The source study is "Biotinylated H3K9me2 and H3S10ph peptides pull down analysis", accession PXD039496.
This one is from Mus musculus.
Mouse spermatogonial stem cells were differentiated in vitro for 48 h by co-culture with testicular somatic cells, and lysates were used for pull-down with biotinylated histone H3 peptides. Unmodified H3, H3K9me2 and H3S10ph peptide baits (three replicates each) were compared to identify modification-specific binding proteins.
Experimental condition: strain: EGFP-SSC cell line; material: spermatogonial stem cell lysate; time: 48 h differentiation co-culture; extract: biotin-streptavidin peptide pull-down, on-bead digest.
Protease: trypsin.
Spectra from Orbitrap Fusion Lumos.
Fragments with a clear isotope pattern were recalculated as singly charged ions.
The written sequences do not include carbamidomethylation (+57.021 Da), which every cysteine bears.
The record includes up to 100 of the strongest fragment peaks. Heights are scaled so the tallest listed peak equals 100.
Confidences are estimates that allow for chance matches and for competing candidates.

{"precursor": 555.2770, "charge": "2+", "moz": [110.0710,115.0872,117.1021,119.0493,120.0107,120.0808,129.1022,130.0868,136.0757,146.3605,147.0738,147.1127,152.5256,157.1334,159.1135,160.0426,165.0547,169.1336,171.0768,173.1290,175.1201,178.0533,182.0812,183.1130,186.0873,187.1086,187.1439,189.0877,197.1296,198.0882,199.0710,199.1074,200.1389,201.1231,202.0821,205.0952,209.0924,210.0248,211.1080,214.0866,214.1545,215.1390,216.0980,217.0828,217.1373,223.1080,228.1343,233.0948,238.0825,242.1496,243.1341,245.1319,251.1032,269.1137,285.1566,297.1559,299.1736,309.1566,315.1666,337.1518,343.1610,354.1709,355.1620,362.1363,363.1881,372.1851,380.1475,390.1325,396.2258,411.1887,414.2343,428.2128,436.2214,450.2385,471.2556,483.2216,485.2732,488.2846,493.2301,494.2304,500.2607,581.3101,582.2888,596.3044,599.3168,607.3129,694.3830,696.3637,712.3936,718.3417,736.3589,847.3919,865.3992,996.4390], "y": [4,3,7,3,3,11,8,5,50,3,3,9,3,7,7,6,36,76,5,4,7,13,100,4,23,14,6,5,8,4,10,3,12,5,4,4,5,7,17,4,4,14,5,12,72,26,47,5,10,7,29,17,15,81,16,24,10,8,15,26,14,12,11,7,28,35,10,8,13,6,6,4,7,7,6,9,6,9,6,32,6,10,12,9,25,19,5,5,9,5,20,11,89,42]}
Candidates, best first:
* VQSVGQIESY: confident, 99%
Modifications: none
Elemental formula: C48H76N12O18
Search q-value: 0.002
Ions assigned: 182.0812 y1, 269.1137 y2, 228.1343 b2, 315.1666 b3, 414.2343 b4, 471.2556 b5, 599.3168 b6, 712.3936 b7, 251.1032 y2-H2O, 380.1475 y3-H2O, 493.2301 y4-H2O, 865.3992 y8-NH3, 211.1080 b2-NH3, 297.1559 b3-H2O, 396.2258 b4-H2O, 581.3101 b6-H2O, 582.2888 b6-NH3, 694.3830 b7-H2O, 200.1389 a2, 285.1566 int VGQ, 299.1736 int GQI, 372.1851 int QSVG, 428.2128 int GQIE, 136.0757 immonium Y